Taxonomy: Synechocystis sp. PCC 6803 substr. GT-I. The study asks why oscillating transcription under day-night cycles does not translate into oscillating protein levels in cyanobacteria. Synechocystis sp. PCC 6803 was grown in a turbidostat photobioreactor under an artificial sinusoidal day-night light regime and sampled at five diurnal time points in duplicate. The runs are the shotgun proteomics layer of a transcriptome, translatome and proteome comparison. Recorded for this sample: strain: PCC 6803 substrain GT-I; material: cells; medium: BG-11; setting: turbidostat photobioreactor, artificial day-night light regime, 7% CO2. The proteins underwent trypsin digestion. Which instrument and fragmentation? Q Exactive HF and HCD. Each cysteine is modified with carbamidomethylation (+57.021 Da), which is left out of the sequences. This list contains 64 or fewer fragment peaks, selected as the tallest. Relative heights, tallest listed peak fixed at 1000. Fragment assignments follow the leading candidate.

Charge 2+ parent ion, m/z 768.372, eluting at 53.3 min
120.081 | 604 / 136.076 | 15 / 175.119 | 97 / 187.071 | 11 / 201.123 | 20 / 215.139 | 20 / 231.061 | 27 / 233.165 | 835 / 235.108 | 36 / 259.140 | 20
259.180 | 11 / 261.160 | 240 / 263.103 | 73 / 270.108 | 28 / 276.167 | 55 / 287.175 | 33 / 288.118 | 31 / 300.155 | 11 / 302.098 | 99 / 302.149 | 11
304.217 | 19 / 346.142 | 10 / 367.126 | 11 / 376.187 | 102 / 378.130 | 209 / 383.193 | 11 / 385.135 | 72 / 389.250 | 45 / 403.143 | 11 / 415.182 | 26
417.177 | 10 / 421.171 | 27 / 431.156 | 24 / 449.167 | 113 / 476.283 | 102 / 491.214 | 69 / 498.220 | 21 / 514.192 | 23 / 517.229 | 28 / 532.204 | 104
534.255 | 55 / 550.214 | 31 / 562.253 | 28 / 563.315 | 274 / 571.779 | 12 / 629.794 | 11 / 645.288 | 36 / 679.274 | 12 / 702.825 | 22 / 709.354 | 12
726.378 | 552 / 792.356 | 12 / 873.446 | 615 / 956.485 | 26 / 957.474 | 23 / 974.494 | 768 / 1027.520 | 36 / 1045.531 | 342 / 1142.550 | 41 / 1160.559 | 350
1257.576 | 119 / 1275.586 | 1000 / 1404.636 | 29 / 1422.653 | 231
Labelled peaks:
mz,ion
175.119,y1 +R
276.167,y2 +T
389.250,y3 +L
476.283,y4 +S
563.315,y5 +S
726.378,y6 +Y
873.446,y7 +F
974.494,y8 +T
1045.531,y9 +A
1160.559,y10 +D
1275.586,y11 +D
1422.653,y12 +F
261.160,b2 +IF
376.187,b3 +D
491.214,b4 +D
562.253,b5 +A
259.140,y2-NH3
709.354,y6-NH3
956.485,y8-H2O
957.474,y8-NH3
1027.520,y9-H2O
1142.550,y10-H2O
571.779,y10-H2O(2+)
1257.576,y11-H2O
1404.636,y12-H2O
702.825,y12-H2O(2+)
645.288,b6-H2O
792.356,b7-H2O
233.165,a2
534.255,a5
187.071,int(DA)
201.123,int(SL)
215.139,int(LT)
231.061,int(DD)
235.108,int(FD-CO)
263.103,int(FD)
270.108,int(DAT-H2O)
288.118,int(DAT)
302.098,int(DDA)
378.130,int(FDD)
403.143,int(DDAT)
449.167,int(FDDA)
120.081,immonium F
136.076,immonium Y
Peptide candidates:
* IFDDATFYSSLTR 99%
Molecular formula: C70H102N16O23; Monoisotopic mass: 1534.7304 Da; Matched intensity: 94%; Cleavages seen: 12 of 12; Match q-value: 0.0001; Protein: Slr0909 protein (slr0909, Q55375); Organism: Synechocystis sp.; Residues whose order the peaks leave open: none